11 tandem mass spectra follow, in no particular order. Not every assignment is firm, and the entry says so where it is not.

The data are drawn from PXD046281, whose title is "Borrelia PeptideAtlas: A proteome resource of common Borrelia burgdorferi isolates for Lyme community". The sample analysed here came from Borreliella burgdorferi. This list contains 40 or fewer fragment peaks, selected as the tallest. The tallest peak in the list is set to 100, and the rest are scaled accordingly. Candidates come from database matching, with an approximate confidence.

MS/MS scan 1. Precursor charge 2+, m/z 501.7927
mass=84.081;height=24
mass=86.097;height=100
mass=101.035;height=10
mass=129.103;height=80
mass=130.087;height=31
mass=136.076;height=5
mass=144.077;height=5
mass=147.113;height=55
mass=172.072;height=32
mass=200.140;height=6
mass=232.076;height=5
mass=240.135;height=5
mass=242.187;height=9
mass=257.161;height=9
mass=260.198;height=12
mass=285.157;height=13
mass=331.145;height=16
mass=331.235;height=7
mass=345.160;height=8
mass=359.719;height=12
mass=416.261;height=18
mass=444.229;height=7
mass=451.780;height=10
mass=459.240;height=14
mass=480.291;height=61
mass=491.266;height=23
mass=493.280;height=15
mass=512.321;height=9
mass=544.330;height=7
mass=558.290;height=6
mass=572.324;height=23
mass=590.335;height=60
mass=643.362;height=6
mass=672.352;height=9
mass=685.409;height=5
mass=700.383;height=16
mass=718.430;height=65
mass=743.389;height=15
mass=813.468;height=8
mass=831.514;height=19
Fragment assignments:
84.08: imm(K-NH3)
86.10: imm(L/I)
129.10: y1-H2O
130.09: y1-NH3
147.11: y1
232.08: C[Carbamidomethyl]A internal
242.19: y2-H2O
260.20: y2
331.15: VC[Carbamidomethyl]A internal
331.24: y3
345.16: C[Carbamidomethyl]AI internal
359.72: y6^2+
416.26: y7^2+
444.23: VC[Carbamidomethyl]AI internal
451.78: y8^2+
459.24: KVC[Carbamidomethyl]A internal
491.27: y4
590.34: y5
718.43: y6
831.51: y7
Candidate: [Acetyl]-GALKVC[Carbamidomethyl]AIK isolated at M+1
Conf.: 90%
PTMs: acetylation on the N-terminus and carbamidomethylation on C6 | Residues whose order the peaks leave open: none

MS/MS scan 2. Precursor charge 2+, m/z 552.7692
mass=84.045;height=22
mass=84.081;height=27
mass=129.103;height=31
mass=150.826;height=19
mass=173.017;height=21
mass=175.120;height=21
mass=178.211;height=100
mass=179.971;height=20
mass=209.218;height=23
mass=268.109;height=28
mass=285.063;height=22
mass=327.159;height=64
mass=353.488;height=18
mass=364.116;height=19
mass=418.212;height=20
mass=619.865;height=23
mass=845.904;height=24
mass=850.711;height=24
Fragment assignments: no ion series assigned
Candidate: no confident match

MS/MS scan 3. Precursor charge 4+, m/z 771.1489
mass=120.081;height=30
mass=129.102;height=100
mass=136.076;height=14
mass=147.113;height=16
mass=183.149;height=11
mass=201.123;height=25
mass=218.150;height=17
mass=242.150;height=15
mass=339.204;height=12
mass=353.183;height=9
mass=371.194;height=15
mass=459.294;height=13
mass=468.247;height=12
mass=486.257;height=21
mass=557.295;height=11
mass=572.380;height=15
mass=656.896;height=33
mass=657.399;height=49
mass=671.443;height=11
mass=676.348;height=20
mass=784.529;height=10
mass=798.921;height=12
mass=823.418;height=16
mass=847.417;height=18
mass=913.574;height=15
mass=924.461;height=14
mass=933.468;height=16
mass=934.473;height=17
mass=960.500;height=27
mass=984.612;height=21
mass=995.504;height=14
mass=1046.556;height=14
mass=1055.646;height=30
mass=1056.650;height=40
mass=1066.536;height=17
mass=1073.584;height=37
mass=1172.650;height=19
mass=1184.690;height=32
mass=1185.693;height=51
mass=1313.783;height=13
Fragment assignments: no ion series assigned
Candidate: no peptide assigned

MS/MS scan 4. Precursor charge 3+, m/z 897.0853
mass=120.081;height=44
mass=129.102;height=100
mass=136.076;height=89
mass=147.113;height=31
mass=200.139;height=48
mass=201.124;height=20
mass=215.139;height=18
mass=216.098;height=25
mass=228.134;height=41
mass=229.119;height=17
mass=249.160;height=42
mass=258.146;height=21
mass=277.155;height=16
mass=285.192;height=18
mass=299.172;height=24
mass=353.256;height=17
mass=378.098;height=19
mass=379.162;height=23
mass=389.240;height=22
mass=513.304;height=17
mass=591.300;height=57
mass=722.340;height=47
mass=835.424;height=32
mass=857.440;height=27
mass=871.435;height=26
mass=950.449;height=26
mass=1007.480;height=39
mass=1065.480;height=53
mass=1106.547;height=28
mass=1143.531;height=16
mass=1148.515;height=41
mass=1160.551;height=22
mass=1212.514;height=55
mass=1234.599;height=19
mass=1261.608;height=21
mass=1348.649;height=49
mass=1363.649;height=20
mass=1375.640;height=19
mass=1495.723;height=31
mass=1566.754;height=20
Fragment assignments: no ion series assigned
Candidate: no reliable match

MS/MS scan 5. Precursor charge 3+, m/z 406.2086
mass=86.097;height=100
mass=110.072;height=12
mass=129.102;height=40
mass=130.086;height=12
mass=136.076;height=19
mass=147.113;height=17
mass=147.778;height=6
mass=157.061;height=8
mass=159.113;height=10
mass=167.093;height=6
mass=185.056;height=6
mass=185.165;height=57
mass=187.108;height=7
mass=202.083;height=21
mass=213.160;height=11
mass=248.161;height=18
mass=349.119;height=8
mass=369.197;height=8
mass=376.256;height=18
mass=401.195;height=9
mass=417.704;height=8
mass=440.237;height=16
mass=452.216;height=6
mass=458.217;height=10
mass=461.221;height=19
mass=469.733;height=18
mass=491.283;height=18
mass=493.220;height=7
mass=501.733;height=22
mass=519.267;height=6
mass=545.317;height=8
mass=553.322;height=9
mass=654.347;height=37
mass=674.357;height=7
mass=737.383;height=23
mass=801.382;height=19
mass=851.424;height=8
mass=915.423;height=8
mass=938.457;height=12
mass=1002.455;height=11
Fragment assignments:
86.10: imm(L/I)
129.10: y1-H2O
130.09: y1-NH3
136.08: imm(Y)
147.11: y1
159.11: VS-CO internal
185.17: a2
187.11: VS internal
202.08: SN internal
213.16: b2
248.16: y2
349.12: SNM[Oxidation] internal
369.20: y6-CH4SO^2+
376.26: y3
401.20: y6^2+
458.22: y7^2+
469.73: y8-CH4SO^2+
491.28: y4
493.22: y8-NH3^2+
501.73: y8^2+
654.35: y5
737.38: y6-CH4SO
801.38: y6
851.42: y7-CH4SO
915.42: y7
938.46: y8-CH4SO
1002.46: y8
Candidate: IVSNM[Oxidation]YDKTK isolated at M+2
Conf.: 99%
PTMs: oxidation on M5 | Residues whose order the peaks leave open: I1-V2

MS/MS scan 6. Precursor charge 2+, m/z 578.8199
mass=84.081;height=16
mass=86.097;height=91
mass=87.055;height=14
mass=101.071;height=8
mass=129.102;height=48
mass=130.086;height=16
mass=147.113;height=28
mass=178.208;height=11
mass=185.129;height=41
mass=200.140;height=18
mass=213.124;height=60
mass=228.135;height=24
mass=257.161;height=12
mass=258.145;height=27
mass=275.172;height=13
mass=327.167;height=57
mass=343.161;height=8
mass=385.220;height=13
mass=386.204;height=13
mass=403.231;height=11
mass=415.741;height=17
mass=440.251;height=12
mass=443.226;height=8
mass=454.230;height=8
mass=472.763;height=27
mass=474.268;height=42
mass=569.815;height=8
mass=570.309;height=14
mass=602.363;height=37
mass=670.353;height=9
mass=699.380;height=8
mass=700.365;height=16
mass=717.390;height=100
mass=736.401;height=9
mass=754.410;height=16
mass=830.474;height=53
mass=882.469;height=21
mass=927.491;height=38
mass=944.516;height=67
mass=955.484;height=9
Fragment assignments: no ion series assigned
Candidate: not identified

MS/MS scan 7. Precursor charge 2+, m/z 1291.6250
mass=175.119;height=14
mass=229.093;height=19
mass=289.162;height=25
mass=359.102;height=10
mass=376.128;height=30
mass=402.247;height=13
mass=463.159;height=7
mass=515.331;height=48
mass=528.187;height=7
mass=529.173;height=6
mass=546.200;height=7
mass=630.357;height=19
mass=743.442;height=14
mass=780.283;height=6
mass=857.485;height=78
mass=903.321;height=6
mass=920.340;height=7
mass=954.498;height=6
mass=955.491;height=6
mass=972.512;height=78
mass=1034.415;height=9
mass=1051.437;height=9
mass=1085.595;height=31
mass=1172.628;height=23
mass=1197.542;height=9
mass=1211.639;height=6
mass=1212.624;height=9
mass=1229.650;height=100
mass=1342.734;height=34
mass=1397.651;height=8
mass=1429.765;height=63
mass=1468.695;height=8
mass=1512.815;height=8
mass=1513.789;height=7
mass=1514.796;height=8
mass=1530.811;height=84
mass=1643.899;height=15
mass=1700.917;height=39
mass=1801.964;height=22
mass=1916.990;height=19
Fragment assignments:
175.12: y1
229.09: b2
289.16: y2
359.10: b3-NH3
376.13: b3
402.25: y3
463.16: b4
515.33: y4
546.20: b5-H2O
630.36: y5
743.44: y6
780.28: b7
857.49: y7
920.34: b9-H2O
954.50: y8-H2O
955.49: y8-NH3
972.51: y8
1034.42: b10-NH3
1051.44: b10
1085.60: y9
1172.63: y10
1211.64: y11-H2O
1212.62: y11-NH3
1229.65: y11
1342.73: y12
1429.77: y13
1512.82: y14-H2O
1513.79: y14-NH3
1514.80: y14-NH3 isotope
1530.81: y14
1643.90: y15
1700.92: y16
1801.96: y17
1916.99: y18
Candidate: NNM[Oxidation]STTDTGITSLGSLN[Deamidated]NLDLINR isolated at M+1
Conf.: 90%
Next best: NNM[Oxidation]STTDTGITSLGSLNN[Deamidated]LDLINR isolated at M+1 (5%)
The fragments leave the site open.
PTMs: oxidation on M3 and deamidation on N17 | Residues whose order the peaks leave open: none

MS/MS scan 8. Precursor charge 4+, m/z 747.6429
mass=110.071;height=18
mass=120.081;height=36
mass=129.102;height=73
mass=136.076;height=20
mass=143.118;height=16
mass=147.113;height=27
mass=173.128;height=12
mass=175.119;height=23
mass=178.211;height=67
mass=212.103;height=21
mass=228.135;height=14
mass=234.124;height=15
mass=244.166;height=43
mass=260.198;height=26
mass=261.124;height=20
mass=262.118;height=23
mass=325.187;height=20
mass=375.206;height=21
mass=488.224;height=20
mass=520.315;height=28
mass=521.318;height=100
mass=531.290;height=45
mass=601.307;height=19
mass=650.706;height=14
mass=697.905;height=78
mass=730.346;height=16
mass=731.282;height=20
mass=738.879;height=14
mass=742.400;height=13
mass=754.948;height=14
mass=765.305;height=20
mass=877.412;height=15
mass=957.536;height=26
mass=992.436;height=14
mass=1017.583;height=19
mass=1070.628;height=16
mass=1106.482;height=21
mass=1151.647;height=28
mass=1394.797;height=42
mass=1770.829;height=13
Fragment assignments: no ion series assigned
Candidate: none found

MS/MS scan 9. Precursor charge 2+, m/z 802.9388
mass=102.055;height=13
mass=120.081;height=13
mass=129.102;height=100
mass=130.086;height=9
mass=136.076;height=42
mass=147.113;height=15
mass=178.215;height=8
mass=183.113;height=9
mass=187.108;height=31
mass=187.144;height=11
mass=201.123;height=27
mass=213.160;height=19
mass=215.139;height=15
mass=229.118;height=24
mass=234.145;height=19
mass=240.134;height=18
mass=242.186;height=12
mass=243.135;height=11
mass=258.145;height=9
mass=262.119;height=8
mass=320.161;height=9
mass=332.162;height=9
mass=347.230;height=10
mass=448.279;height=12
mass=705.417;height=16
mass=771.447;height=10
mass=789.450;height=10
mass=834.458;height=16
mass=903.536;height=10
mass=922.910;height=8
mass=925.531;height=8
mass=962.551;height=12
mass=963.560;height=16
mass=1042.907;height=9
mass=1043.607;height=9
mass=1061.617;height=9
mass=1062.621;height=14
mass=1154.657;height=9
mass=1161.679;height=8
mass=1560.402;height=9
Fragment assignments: no ion series assigned
Candidate: unassigned

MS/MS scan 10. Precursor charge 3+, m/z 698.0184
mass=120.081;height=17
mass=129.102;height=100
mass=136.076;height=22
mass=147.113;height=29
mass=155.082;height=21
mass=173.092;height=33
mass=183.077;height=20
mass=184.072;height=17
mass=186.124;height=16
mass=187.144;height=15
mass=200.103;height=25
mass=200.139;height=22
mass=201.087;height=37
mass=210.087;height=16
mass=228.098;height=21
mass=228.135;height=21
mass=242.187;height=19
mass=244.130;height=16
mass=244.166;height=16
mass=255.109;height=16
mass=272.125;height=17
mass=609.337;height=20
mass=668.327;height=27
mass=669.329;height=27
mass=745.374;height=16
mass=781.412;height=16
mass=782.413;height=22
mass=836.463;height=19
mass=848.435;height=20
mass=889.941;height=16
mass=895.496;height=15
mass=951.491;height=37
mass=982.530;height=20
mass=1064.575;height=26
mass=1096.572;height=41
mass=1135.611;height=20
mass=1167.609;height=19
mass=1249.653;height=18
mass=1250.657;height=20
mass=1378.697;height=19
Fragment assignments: no ion series assigned
Candidate: unidentified

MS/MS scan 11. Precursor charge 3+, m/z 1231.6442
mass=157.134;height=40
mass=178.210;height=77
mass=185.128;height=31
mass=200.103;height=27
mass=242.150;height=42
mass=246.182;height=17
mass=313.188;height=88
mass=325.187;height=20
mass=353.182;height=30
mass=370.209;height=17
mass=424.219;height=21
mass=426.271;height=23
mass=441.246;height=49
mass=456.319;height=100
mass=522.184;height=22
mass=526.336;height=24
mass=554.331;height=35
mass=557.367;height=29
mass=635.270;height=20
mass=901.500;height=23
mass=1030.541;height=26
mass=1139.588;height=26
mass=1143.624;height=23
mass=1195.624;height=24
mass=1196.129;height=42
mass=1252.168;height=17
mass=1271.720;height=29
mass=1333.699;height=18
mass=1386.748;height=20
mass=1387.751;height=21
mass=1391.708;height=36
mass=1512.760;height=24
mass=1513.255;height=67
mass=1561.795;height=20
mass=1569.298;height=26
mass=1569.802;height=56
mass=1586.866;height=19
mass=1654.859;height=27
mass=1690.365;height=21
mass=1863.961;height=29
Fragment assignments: no ion series assigned
Candidate: none found